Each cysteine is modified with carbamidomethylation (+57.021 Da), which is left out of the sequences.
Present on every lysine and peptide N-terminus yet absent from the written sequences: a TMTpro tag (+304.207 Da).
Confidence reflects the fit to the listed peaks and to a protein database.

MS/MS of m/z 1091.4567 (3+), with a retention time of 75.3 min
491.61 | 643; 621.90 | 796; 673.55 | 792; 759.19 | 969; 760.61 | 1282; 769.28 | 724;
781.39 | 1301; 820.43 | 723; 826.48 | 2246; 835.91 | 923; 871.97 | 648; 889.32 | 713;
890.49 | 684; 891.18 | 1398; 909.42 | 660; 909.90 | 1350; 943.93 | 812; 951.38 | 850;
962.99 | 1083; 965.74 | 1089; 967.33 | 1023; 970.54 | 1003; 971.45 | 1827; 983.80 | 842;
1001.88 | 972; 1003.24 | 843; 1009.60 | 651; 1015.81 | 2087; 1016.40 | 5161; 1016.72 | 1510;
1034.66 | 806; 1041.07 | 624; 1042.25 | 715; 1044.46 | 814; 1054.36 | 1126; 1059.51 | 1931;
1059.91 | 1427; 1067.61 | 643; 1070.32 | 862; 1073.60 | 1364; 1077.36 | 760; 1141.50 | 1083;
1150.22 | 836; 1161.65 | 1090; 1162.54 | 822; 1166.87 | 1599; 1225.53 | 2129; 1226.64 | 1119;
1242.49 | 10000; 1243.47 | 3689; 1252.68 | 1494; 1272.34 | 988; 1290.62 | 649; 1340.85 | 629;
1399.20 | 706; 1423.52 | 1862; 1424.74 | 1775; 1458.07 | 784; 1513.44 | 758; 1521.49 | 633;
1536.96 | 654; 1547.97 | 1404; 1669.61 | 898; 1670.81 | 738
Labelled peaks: 621.90 y11²⁺; 781.39 b4; 970.54 a6; 1016.40 b14²⁺; 1044.46 y9; 1141.50 b17-H2O²⁺; 1161.65 b7; 1162.54 b7 13C; 1166.87 y20²⁺; 1225.53 y11-NH3; 1226.64 y11-NH3 13C; 1242.49 y11; 1243.47 y11 13C; 1290.62 b8; 1521.49 b23²⁺; 1669.61 b11
Call: TDPYCGYETYDFDVPTADTCDSYGR
Assignment confidence: 90%
Also possible: nothing close
PTMs: only the fixed ones | Chemical formula: C135[13C]7H199N31[15N]2O52S2 | Calculated monoisotopic mass: 3271.3559 Da | Error: -2.3 ppm | Explained intensity: 39% | Cleavages seen: 8 of 24 | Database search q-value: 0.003 | Protein: NADH-quinone oxidoreductase subunit D (nuoD, A0A291QDT1) | Species: Streptomyces formicae | Precursor neutral mass: 3271.348 Da

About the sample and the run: The sample originates from Streptomyces formicae. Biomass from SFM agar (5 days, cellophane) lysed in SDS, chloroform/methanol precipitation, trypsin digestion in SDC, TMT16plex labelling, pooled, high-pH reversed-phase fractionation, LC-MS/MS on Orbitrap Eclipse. Sample conditions: material: whole-cell biomass; medium: SFM agar; time: 5 days growth. Proteolysis was carried out with trypsin. Fragmentation was carried out by CID, with Orbitrap Eclipse as the instrument. Fragments were measured at unit resolution, so match them within 0.5 m/z.